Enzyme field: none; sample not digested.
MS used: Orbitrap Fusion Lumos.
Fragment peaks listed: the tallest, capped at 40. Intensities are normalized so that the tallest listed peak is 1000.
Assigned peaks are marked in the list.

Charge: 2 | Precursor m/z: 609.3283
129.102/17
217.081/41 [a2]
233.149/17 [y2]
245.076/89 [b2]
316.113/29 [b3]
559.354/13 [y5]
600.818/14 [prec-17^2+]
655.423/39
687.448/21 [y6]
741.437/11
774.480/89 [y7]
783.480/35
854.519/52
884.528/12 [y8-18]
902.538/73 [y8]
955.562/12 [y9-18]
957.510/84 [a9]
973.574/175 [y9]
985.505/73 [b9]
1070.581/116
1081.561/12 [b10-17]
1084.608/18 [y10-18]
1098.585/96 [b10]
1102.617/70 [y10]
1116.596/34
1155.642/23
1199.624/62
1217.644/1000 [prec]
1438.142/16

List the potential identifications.
DEAQSKRGILT [near certain, 99%]

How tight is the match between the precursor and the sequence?
The calculated m/z equals 609.3279; accordingly, the error equals +0.7 ppm.

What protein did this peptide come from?
Actin, cytoplasmic 2 (ACTG1, P63261, Homo sapiens), residues 56 to 66 (not unique: other genes encoding it, 5).

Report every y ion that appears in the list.
y2, y5, y6, y7, y8, y9 and y10.